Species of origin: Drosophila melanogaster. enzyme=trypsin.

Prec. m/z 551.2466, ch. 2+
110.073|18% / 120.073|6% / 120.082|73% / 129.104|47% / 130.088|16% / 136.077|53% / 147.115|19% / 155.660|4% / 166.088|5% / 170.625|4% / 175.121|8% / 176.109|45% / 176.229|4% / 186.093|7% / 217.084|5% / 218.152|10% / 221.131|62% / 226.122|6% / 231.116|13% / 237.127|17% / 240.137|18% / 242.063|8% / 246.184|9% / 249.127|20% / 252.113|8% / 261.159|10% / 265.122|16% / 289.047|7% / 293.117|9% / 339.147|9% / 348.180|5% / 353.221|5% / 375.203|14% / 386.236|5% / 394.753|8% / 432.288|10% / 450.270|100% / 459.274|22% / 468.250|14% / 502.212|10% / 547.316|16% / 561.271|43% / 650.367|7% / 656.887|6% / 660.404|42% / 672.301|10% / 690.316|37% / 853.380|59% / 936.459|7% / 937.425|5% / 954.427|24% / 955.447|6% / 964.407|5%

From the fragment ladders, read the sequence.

Converting the precursor at m/z 551.2466 (2+) to neutral mass gives 1100.479 Da.

y-ion ladder, read starting at the C-terminus, from H2O plus a proton (19.018):
y1 147.115: +128.097 = K
y2 261.159: +114.044 = N
y3 375.203: +114.044 = N
y? 561.271: +186.068 = a gap that fits W, or A + D, or E + G (order open)
y? 690.316: +129.045 = E
y? 853.380: +163.064 = Y
y? 954.427: +101.047 = T
Whole peptide (MH+) minus the last y ion: 147.06 = F

What the steps support is FTYE[186.068]NNK; they leave the rest open.

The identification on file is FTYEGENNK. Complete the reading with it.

186.068 = GE (calculated 186.064)
Total: 1100.477 Da calculated, 1100.479 Da from the precursor.

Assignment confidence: near certain, 99%
Peaks accounted for: imm F at 120.082 | y1-H2O+ at 129.104 | y1-NH3+ at 130.088 | imm Y at 136.077 | y1+ at 147.115 | a2+ at 221.131 | b2-H2O+ at 231.116 | int TY-CO at 237.127 | b2+ at 249.127 | y2+ at 261.159 | int TY at 265.122 | int YE at 293.117 | y3+ at 375.203 | y5+ at 561.271 | y6-H2O+ at 672.301 | y6+ at 690.316 | y7+ at 853.380 | y8+ at 954.427